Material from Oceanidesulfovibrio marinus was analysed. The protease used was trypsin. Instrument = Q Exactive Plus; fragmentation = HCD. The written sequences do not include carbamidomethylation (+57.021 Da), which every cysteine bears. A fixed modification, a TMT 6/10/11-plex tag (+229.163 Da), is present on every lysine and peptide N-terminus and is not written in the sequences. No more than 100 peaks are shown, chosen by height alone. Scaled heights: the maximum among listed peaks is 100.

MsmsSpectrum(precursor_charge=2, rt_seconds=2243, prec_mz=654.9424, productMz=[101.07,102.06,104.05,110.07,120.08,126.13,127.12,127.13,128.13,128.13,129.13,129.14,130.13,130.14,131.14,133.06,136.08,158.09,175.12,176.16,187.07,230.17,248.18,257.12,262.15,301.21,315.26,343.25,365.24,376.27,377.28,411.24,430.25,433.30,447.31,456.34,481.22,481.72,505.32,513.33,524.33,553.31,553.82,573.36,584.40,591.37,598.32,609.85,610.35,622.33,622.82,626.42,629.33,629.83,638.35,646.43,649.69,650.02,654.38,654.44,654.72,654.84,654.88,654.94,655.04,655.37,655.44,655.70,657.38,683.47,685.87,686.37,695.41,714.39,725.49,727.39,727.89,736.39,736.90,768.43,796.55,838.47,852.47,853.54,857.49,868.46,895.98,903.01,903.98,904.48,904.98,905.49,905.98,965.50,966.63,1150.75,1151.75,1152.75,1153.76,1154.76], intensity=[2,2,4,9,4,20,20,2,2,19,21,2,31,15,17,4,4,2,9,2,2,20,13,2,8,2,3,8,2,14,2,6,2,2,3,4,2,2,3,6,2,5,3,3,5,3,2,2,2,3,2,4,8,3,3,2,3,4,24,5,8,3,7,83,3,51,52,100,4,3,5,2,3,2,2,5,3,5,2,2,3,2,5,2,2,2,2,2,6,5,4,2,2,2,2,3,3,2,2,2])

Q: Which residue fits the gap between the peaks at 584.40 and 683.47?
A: The gap comes to 99.07. The residue that fits is valine (V), residue mass 99.07.

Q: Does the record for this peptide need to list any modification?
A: Negative.

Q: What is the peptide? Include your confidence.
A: LIQVLHK [0.99]

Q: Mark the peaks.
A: 654.94 (p++); 655.44 (p++ M+1); 130.13 (tag reporter); 129.13 (tag reporter); 230.17 (whole tag); 126.13 (tag reporter); 127.12 (tag reporter); 128.13 (tag reporter); 131.14 (tag reporter); 130.14 (tag reporter); 376.27 (y1+); 110.07 (imm. H); 343.25 (b1+); 513.33 (y2+); 584.40 (b3+); 626.42 (y3+); 456.34 (b2+); 796.55 (b5+); 315.26 (a1+); 683.47 (b4+); 966.63 (y6+); 101.07 (imm. Q); 725.49 (y4+); 129.14 (tag reporter); 853.54 (y5+); 128.13 (tag reporter); 646.43 (p-NH3++); 127.13 (tag reporter); 377.28 (y1+ M+1)